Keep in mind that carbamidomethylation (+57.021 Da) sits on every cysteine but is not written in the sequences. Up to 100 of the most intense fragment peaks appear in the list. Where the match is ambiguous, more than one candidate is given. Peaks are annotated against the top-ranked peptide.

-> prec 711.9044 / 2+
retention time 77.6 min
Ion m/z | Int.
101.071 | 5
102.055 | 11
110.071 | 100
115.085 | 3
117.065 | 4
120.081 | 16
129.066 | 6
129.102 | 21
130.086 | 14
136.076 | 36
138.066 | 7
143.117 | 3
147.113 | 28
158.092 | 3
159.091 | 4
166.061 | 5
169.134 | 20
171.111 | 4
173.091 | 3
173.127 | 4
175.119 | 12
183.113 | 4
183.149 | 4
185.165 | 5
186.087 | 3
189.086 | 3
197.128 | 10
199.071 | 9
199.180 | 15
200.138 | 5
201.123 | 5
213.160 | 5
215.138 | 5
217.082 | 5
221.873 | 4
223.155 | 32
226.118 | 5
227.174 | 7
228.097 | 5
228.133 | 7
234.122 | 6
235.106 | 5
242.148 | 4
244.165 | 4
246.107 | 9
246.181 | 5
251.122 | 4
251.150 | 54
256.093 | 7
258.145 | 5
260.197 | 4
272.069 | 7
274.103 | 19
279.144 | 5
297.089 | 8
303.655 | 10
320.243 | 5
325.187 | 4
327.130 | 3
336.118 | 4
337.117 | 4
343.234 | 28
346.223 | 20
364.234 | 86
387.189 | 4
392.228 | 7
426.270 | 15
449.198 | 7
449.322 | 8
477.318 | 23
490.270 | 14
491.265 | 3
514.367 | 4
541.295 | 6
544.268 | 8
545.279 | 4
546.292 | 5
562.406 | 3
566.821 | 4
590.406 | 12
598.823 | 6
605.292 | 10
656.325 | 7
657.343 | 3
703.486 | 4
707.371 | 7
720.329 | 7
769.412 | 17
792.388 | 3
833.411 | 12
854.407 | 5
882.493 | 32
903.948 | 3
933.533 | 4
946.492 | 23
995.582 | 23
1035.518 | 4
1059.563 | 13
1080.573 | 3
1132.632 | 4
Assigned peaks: 147.113: y1 +K, 246.181: y2 +V, 343.234: y3 +P, 490.270: y4 +M[Oxidation], 605.292: y5 +D, 720.329: y6 +D, 833.411: y7 +L, 946.492: y8 +L, 1059.563: y9 +L, 598.823: y10²⁺ +H, 227.174: b2 +LL, 364.234: b3 +H, 477.318: b4 +L, 590.406: b5 +L, 703.486: b6 +L, 933.533: b8 +DD, 1080.573: b9 +M[Oxidation], 129.102: y1-H2O, 130.086: y1-NH3, 426.270: y4-CH4SO, 541.295: y5-CH4SO, 656.325: y6-CH4SO, 769.412: y7-CH4SO, 882.493: y8-CH4SO, 995.582: y9-CH4SO, 1132.632: y10-CH4SO, 566.821: y10-CH4SO²⁺, 346.223: b3-H2O, 199.180: a2, 449.322: a4, 562.406: a5, 169.134: PV-CO internal, 197.128: PV internal, 223.155: LH-CO internal, 251.150: LH internal, 110.071: imm H
Best candidate: LLHLLLDDM[Oxidation]PVK
P(correct): 0.99
Calculated monoisotopic mass: 1421.7952 Da; Precursor mass error: -0.7 ppm; Cleavages seen: 10 of 11; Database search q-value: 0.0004; Protein: Nuclear pore complex protein Nup205 (NUP205, Q92621); Measured neutral mass: 1421.794 Da; Order not fixed by the main ion series: none

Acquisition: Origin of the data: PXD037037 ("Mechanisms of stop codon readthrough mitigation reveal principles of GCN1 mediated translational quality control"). Species listed for the study: Caenorhabditis elegans and Homo sapiens. Digest: trypsin. Precursors were fragmented using HCD; instrument: Q Exactive HF.